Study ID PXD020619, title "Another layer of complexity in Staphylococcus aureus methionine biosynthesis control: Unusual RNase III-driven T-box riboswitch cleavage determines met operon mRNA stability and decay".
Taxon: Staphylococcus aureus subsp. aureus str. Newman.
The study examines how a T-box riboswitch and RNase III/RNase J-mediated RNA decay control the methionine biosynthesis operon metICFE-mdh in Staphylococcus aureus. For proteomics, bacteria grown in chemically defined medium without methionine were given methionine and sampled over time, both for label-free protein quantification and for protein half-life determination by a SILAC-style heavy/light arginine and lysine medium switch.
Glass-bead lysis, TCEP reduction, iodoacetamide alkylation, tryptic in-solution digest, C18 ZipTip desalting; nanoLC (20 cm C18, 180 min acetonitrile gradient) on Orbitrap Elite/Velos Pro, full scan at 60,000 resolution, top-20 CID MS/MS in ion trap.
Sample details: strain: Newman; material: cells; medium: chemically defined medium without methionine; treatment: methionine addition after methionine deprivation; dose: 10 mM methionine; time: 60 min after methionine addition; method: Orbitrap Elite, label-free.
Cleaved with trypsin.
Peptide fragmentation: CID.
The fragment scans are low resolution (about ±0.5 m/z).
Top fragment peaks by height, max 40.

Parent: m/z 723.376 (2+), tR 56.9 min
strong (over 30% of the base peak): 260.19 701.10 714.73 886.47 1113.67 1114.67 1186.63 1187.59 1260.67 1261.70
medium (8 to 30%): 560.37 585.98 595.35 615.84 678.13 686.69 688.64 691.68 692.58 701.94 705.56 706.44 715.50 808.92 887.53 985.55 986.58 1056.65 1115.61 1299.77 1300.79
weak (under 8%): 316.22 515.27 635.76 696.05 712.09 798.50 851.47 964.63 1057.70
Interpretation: (+57.02)-KFGAVYQYGDIK
Confidence: moderate, 70%
Next best: K(+57.02)FGAVYQYGDIK (very weak, 20%)
The site of the modification is ambiguous.
Protein: Thioredoxin reductase (trxB, P66010); Observed mass: 1444.737 Da
Peak identities for the leading candidate: y2 260.19, y5 595.35, y7 886.47, y8 985.55, y9 1056.65, y10 1113.67, y11 1260.67, b5 560.37, b7 851.47, b10 1186.63, b11 1299.77, b2-NH3 316.22, parent-H2O^2+ 714.73, y7 isotope 887.53, y8 isotope 986.58, y9 isotope 1057.70, y10 isotope 1114.67, b10 isotope 1187.59, y11 isotope 1261.70, b11 isotope 1300.79